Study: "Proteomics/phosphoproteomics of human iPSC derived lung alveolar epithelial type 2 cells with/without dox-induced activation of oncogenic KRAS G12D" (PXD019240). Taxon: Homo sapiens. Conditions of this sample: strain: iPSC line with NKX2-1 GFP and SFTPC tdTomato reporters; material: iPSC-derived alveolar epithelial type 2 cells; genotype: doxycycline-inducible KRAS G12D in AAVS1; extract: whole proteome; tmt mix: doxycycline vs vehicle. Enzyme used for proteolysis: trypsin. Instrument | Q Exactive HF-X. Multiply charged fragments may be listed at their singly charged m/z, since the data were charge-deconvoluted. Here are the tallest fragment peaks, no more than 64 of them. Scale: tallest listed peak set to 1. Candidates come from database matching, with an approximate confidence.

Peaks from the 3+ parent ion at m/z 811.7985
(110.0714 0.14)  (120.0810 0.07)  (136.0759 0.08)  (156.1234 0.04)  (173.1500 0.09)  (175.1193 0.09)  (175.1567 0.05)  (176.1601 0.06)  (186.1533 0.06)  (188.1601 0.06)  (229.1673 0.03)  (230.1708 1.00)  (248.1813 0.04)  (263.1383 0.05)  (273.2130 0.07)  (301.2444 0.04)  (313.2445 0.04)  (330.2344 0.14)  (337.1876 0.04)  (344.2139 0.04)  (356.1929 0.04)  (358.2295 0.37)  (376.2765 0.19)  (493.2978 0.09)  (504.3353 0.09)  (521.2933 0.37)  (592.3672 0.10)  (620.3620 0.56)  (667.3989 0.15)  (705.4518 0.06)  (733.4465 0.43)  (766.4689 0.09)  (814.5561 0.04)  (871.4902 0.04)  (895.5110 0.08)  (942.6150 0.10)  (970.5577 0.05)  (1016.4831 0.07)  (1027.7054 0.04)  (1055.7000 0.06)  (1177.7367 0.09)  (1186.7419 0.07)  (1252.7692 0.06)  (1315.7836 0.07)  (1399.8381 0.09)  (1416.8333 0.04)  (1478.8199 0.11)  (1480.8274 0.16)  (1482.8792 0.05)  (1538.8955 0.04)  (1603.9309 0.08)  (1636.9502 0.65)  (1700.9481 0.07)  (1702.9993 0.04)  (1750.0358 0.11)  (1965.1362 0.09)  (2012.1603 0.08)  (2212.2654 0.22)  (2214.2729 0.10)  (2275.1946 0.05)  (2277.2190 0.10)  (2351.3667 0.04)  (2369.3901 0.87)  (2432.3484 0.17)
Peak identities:
120.0810,Imm-F
136.0759,Imm-Y
230.1708,tag ion
330.2344,a1+
358.2295,b1+
376.2765,y1+
493.2978,a2+
504.3353,y2+
521.2933,b2+
592.3672,a3+
620.3620,b3+
667.3989,y3+
705.4518,a4+
733.4465,b4+
766.4689,y4+
895.5110,y5+
970.5577,b7-CH4SO+
1252.7692,y6+
1399.8381,y7+
1482.8792,y8-CH4SO+
1538.8955,b9+
1603.9309,b10-CH4SO+
1636.9502,y10-CH4SO+
1700.9481,y10+
1702.9993,b11-CH4SO+
1750.0358,y11-CH4SO+
2012.1603,y13-CH4SO+
Candidate peptides:
- (tmt)-QYVIPGM(ox)FK(tmt)EVYQK(tmt) - 98%
Elemental formula: C106[13C]12H184N21[15N]3O28S; Calculated mass: 2432.3746 Da; Error: -0.4 ppm; Explained intensity: 60%; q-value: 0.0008; From protein: Cytoplasmic aconitate hydratase (ACO1, P21399); Position in protein: 602-615; Precursor neutral mass: 2432.374 Da